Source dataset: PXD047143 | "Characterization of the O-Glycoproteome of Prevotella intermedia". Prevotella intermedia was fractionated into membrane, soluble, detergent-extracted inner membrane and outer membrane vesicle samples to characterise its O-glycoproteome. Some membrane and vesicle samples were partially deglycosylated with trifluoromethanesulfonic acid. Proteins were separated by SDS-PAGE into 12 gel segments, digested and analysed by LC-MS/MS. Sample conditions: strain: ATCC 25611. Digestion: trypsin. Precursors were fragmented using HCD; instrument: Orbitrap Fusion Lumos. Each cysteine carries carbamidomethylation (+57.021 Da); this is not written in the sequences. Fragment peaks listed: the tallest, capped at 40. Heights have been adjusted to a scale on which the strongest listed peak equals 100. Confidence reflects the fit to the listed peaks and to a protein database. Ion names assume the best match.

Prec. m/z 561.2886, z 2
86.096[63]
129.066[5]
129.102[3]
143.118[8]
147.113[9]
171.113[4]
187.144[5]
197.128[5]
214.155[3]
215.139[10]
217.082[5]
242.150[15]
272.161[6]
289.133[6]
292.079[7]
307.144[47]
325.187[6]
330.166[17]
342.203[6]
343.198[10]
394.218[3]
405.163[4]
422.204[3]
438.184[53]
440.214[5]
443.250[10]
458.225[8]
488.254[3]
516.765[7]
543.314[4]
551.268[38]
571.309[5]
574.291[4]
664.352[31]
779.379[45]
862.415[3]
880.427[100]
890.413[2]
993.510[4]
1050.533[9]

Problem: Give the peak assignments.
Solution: {"Imm-L/I": 86.096, "b2": 129.066, "y1-H2O": 129.102, "int GI-CO": 143.118, "y1": 147.113, "int GI": 171.113, "int IT-CO": 187.144, "int IT-H2O": 197.128, "a3": 214.155, "int IT": 215.139, "int TD": 217.082, "b3": 242.150, "int GIT": 272.161, "y2-H2O": 289.133, "int MC": 292.079, "y2": 307.144, "b4-H2O": 325.187, "int ITD": 330.166, "int DII": 342.203, "b4": 343.198, "int IMC": 405.163, "y3": 438.184, "b5-H2O": 440.214, "int ITDI": 443.250, "b5": 458.225, "y8-H2O^2+": 488.254, "y9-H2O^2+": 516.765, "a6": 543.314, "y4": 551.268, "b6": 571.309, "y5": 664.352, "y6": 779.379, "y7-H2O": 862.415, "y7": 880.427, "y8": 993.510, "y9": 1050.533}

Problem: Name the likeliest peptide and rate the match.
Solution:
#1 AGITDIIMCK (prob. 99%)

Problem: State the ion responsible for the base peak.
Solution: That's y7 at m/z 880.427, in other words the last 7 residues (TDIIMCK), charge 1+.

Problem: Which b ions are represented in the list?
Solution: b2, b3, b4, b5 and b6.

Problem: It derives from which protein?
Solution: Lon protease (lon, A0A2M8TTH5), residues 757 to 766.